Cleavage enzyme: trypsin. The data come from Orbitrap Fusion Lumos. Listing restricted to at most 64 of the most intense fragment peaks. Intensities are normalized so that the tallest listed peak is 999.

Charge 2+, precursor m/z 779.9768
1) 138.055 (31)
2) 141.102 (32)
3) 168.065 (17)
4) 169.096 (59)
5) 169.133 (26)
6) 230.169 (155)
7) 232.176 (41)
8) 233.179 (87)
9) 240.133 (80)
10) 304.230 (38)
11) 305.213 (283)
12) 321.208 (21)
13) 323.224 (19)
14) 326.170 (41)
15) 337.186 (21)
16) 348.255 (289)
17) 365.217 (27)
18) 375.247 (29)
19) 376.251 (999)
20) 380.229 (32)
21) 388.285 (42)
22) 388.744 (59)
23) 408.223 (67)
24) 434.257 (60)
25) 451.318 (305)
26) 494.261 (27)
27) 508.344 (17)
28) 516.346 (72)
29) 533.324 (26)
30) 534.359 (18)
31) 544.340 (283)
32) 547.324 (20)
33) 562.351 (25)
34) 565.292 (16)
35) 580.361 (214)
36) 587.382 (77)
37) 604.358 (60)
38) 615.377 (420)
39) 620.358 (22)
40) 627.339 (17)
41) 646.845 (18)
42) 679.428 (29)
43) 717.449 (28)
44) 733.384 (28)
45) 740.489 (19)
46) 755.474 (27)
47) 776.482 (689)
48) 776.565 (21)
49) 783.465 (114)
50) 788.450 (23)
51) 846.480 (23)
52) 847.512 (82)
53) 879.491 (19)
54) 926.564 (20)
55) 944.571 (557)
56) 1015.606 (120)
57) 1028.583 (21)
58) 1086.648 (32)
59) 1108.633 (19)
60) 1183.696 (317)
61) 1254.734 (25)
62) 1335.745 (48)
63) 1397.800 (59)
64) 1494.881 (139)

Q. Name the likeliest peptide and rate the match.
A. [TMTpro]-APAAPAPVEK[TMTpro] [99%]

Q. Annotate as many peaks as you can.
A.
451.32: y1
580.36: y2
679.43: y3
776.48: y4
847.51: y5
944.57: y6
1015.61: y7
1086.65: y8
1183.70: y9
376.25: b1
544.34: b3
615.38: b4
783.47: b6
1108.63: b9
562.35: y2-H2O
926.56: y6-H2O
348.26: a1
516.35: a3
587.38: a4
755.47: a6
141.10: PA-CO internal
169.10: PA internal
240.13: PAA internal
326.17: PVE internal
337.19: PAAP internal
365.22: PAPV internal
408.22: PAAPA internal
494.26: PAPVE internal
305.21: whole tag

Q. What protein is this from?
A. Histone H1.3 (H1-3, P43277), residues 8 to 17.